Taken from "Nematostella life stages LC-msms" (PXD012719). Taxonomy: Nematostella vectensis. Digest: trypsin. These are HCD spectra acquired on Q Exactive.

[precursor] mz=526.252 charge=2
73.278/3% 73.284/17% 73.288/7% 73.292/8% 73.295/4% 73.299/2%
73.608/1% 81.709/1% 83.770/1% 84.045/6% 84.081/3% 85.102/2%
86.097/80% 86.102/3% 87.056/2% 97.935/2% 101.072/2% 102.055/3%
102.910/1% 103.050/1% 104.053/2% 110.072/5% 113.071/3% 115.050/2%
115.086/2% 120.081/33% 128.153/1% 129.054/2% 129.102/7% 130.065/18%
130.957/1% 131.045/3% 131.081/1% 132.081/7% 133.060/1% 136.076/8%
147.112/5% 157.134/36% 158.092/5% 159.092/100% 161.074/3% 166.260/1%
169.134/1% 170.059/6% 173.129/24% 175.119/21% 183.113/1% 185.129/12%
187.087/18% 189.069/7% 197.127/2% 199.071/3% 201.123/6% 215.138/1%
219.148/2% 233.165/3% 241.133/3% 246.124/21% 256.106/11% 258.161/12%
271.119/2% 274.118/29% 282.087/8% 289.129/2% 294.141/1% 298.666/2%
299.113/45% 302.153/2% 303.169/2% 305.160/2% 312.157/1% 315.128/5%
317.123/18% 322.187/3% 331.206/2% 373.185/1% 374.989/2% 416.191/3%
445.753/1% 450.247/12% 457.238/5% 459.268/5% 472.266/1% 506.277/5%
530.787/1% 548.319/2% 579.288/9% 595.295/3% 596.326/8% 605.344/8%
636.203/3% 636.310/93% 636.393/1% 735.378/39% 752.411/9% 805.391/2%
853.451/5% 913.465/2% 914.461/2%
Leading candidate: [+43.0058]-SWVGEQFR
Confidence in the match: 0.90
Mods: carbamylation on the N-terminus
Chemical formula: C47H66N14O14
Cleavages seen: 7 of 7
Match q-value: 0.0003
Source protein: Uncharacterized protein (NEMVEDRAFT_v1g248130, A7SYQ0)
Protein positions: 87-94
Species: Nematostella vectensis
Neutral mass: 1050.489 Da
Fragment assignments:
* 84.045 = Imm-E-H2O
* 101.072 = Imm-Q
* 102.055 = Imm-E
* 103.050 = a1+
* 120.081 = Imm-F
* 131.045 = b1+
* 158.092 = y1-NH3+
* 159.092 = Imm-W
* 175.119 = y1+
* 289.129 = a2+
* 299.113 = b2-H2O+
* 305.160 = y2-NH3+
* 315.128 = internal GEQ
* 317.123 = b2+
* 322.187 = y2+
* 416.191 = b3+
* 450.247 = y3+
* 579.288 = y4+
* 636.310 = y5+
* 735.378 = y6+